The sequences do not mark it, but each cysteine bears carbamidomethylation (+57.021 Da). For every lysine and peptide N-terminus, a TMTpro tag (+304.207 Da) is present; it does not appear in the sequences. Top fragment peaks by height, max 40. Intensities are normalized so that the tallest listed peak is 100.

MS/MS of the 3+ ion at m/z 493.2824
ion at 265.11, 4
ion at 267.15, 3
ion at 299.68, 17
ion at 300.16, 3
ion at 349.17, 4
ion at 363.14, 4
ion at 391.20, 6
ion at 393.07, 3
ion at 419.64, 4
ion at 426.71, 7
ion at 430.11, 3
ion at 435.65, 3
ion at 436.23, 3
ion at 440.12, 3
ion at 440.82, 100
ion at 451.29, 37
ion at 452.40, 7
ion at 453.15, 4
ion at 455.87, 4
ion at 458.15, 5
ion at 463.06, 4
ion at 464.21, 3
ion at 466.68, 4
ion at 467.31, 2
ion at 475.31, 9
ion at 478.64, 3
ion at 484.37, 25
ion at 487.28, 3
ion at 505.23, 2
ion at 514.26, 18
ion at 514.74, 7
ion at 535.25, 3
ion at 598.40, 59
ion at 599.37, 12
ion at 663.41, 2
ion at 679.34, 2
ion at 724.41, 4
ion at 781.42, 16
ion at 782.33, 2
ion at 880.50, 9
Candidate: TCSAGVFK
Conf.: confident
Calculated monoisotopic mass: 1476.8256 Da; Intensity explained: 70%; Observed mass: 1476.825 Da; Order not fixed by the main ion series: T1-A4
Identified fragments: 451.29: y1, 598.40: y2, 299.68: y2^2, 724.41: b4, 781.42: b5, 391.20: b5^2, 880.50: b6, 440.82: b6^2, 514.26: b7^2, 452.40: y1 iso1, 599.37: y2 iso1, 782.33: b5 iso1

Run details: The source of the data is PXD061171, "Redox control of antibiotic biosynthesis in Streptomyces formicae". The sample is from Streptomyces formicae. The sample: material: whole-cell biomass; medium: SFM agar; time: 5 days growth. Protease for the digest: trypsin. Fragmentation was carried out by CID, with Orbitrap Eclipse as the instrument. The fragment scans are low resolution (about ±0.5 m/z).